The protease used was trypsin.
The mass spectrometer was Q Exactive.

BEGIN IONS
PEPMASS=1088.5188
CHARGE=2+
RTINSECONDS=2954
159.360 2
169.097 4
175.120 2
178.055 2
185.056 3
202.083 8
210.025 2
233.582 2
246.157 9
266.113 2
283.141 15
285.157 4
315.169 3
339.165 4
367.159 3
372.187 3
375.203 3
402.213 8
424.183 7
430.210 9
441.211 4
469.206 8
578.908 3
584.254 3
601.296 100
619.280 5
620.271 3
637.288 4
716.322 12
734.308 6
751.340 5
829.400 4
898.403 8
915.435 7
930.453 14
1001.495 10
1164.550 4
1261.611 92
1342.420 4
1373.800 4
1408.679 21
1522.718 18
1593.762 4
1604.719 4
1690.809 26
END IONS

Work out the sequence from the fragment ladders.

Precursor neutral mass is 2175.023 Da (m/z 1088.5188, charge state 2+).

y ions in order from the C-terminus, measured from water plus a proton (19.018):
y1 175.120: +156.102 = R
y2 246.157: +71.037 = A
y3 375.203: +129.046 = E
y5 601.296: +226.093 = a gap (could be E + P, in either order)
y6 716.322: +115.026 = D
y7 829.400: +113.078 = L/I
y8 930.453: +101.053 = T
y9 1001.495: +71.042 = A
y10 1164.550: +163.055 = Y
y11 1261.611: +97.061 = P
y12 1408.679: +147.068 = F
y13 1522.718: +114.039 = N
y14 1593.762: +71.044 = A
y15 1690.809: +97.047 = P
Remaining mass between the last y ion and MH+: 485.22 = unidentified residues

b ions in order from the N-terminus, measured from a proton (1.007):
b2 202.083: +201.076 = a gap (could be N + S, in either order)
b3 315.169: +113.086 = L/I
b4 372.187: +57.018 = G
b 915.435: +543.248 = unidentified residues

b 372.187 plus y 1690.809 differs from the neutral mass plus two protons by 114.04 = N

Together the steps give <gap 201.076>LGNPANFPYATLD<gap 226.093>EAR, with each open stretch written as its mass. Each L may be isoleucine.

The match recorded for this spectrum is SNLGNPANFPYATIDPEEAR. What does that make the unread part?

201.076: SN, 201.075 by calculation
226.093: PE, 226.095 by calculation
Total: 2175.023 Da calculated, 2175.023 Da from the precursor.

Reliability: 0.99
Peak identities:
601.296 → y5
1261.611 → y11
1690.809 → y15
1408.679 → y12
1522.718 → y13
283.141 → int(NPA)
930.453 → y8
716.322 → y6
1001.495 → y9
246.157 → y2
430.210 → int(PANF)
202.083 → b2
469.206 → b5-NH3
898.403 → b9-NH3
915.435 → b9
751.340 → b8-NH3
1164.550 → y10
169.097 → int(PA)
285.157 → int(NLG)
829.400 → y7
637.288 → b7-NH3
1593.762 → y14
315.169 → b3
372.187 → b4
185.056 → b2-NH3
375.203 → y3
175.120 → y1